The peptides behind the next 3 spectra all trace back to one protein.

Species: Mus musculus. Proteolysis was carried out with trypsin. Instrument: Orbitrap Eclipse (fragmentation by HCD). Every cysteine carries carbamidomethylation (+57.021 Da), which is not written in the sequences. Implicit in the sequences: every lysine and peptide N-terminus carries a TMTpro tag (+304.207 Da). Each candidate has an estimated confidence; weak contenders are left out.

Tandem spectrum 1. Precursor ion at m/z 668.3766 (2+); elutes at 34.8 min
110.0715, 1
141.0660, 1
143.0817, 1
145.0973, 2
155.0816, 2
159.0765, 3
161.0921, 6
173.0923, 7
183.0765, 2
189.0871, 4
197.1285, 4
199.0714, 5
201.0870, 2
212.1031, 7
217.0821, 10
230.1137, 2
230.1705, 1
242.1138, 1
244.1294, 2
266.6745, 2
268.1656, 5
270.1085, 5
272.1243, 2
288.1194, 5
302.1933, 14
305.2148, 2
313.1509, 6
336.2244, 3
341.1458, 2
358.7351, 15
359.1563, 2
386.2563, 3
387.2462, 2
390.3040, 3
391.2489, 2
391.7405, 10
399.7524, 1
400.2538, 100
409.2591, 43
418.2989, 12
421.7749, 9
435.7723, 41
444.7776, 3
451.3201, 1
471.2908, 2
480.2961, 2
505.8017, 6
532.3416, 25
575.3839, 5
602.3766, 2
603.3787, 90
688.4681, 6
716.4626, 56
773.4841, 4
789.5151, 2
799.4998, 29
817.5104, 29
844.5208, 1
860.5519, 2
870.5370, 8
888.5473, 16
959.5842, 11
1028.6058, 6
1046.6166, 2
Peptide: INALTAASEAA [99%]
Fragment ions:
141.0660  AS-H2O internal
143.0817  y2-H2O
145.0973  TA-CO internal
155.0816  TA-H2O internal
159.0765  AS internal
161.0921  y2
173.0923  TA internal
183.0765  EA-H2O internal
189.0871  SE-CO internal
199.0714  SE-H2O internal
201.0870  EA internal
212.1031  AAS-H2O internal
217.0821  SE internal
230.1137  AAS internal
244.1294  TAA internal
270.1085  ASE-H2O internal
272.1243  y3-H2O
288.1194  ASE internal
305.2148  tag ion
359.1563  y4-H2O
390.3040  a1
418.2989  b1
532.3416  b2
575.3839  a3
603.3787  b3
688.4681  a4
716.4626  b4
789.5151  a5
799.4998  b5-H2O
817.5104  b5
860.5519  a6
870.5370  b6-H2O
888.5473  b6
959.5842  b7
1028.6058  b8-H2O
1046.6166  b8

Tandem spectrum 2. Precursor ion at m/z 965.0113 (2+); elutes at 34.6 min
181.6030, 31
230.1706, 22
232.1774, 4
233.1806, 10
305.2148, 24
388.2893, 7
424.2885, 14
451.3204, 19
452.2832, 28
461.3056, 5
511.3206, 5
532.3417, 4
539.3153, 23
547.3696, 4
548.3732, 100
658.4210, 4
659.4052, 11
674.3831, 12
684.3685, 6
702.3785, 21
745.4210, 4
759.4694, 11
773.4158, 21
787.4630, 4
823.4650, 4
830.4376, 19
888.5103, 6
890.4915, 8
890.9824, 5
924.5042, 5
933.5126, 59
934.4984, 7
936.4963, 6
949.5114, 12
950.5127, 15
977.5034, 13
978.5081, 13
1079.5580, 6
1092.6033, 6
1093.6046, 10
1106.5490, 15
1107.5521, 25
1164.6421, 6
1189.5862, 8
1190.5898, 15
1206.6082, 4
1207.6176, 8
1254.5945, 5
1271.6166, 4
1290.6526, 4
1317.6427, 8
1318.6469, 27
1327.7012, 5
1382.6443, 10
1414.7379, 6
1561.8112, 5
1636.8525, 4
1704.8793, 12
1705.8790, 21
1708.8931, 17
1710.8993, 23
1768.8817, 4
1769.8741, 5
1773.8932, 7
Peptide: FSYAGFEM[+15.9949]QPK [99%]
Fragment ions:
305.2148  tag ion
424.2885  a1
451.3204  y1
452.2832  b1
511.3206  a2
539.3153  b2
548.3732  y2
658.4210  y3-H2O
659.4052  y3-NH3
674.3831  a3
684.3685  b3-H2O
702.3785  b3
745.4210  a4
759.4694  y4-CH4SO
773.4158  b4
823.4650  y4
830.4376  b5
888.5103  y5-CH4SO
934.4984  y5-H2O
949.5114  a6
977.5034  b6
978.5081  b6 13C
1092.6033  y7-CH4SO
1106.5490  b7
1189.5862  b8-CH4SO
1317.6427  b9-CH4SO

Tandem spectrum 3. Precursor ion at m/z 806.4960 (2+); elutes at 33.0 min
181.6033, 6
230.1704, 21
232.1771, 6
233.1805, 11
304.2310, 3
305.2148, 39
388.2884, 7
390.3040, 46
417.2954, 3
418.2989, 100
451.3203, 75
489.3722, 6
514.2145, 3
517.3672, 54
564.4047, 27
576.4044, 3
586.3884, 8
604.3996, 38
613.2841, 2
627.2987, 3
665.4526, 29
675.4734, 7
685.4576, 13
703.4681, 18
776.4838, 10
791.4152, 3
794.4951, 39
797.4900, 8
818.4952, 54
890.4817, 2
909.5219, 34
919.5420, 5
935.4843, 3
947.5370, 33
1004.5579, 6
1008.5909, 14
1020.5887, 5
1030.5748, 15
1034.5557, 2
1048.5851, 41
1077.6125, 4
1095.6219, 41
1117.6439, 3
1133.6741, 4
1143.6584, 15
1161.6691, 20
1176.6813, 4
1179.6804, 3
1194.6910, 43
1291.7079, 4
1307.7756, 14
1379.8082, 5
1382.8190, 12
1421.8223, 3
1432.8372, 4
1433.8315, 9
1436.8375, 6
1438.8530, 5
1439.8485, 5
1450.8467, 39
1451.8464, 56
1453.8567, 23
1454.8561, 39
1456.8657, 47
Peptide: IVSVDETIK [99%]
Fragment ions:
305.2148  tag ion
390.3040  a1
418.2989  b1
451.3203  y1
489.3722  a2
517.3672  b2
564.4047  y2
576.4044  a3
586.3884  b3-H2O
604.3996  b3
665.4526  y3
675.4734  a4
685.4576  b4-H2O
703.4681  b4
776.4838  y4-H2O
794.4951  y4
797.4900  precursor-H2O^2
818.4952  b5
909.5219  y5
919.5420  a6
947.5370  b6
1008.5909  y6
1020.5887  a7
1030.5748  b7-H2O
1048.5851  b7
1077.6125  y7-H2O
1095.6219  y7
1133.6741  a8
1143.6584  b8-H2O
1161.6691  b8
1176.6813  y8-H2O
1194.6910  y8

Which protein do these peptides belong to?
T-complex protein 1 subunit eta (Cct7, P80313).

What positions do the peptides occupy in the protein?
FSYAGFEMQPK (220-230), INALTAASEAA (500-510), IVSVDETIK (513-521).

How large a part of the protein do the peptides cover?
31/544 residues (6%).